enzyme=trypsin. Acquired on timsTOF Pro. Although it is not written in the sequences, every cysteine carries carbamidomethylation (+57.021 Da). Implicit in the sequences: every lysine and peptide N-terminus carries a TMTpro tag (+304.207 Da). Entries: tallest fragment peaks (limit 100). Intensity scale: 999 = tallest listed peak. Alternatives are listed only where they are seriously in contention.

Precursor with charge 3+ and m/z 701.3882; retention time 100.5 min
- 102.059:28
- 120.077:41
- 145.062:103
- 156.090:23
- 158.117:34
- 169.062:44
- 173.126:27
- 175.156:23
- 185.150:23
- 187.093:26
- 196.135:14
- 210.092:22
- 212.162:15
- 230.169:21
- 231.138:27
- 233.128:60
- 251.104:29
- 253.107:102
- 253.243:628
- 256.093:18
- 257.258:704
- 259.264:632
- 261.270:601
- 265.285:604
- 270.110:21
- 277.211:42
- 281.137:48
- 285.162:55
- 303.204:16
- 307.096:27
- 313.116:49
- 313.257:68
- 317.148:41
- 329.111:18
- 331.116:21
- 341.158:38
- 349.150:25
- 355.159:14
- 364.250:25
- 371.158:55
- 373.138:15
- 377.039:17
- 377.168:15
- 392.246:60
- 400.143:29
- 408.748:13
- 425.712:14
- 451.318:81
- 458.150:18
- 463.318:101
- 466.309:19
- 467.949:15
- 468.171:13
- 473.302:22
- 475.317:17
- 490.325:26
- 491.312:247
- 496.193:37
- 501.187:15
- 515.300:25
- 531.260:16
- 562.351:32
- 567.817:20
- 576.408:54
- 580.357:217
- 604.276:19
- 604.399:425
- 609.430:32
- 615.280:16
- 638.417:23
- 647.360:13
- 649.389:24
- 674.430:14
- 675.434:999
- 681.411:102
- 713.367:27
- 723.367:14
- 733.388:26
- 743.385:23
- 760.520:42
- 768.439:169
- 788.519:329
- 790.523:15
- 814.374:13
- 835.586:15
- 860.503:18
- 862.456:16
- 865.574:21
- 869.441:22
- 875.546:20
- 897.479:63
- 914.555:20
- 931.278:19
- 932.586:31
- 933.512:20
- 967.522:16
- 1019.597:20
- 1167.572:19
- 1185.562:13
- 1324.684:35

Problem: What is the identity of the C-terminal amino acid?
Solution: Lysine, K.

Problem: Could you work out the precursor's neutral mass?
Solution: The value is 2101.143 Da, the product of (m/z − 1.00728) and 3.

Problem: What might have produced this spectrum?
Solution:
- SVLALSGSDAESTEK 0.99

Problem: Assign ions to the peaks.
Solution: {"a1": 364.25, "b1": 392.25, "y1": 451.32, "a2": 463.32, "b2-H2O": 473.30, "b2": 491.31, "y2-H2O": 562.35, "a3": 576.41, "y2": 580.36, "b3": 604.40, "b4": 675.43, "y3": 681.41, "a5": 760.52, "y4": 768.44, "b5": 788.52, "b6": 875.55, "y5": 897.48, "b7-H2O": 914.56, "b7": 932.59, "b8": 1019.60}

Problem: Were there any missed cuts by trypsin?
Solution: No, none.

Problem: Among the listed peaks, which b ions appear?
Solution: b1, b2, b3, b4, b5, b6, b7 and b8.

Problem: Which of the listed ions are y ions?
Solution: y1, y2, y3, y4 and y5.

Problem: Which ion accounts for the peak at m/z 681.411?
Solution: Ion: y3. m/z: 681.411. Corresponds to the last 3 residues (TEK), charge 1+.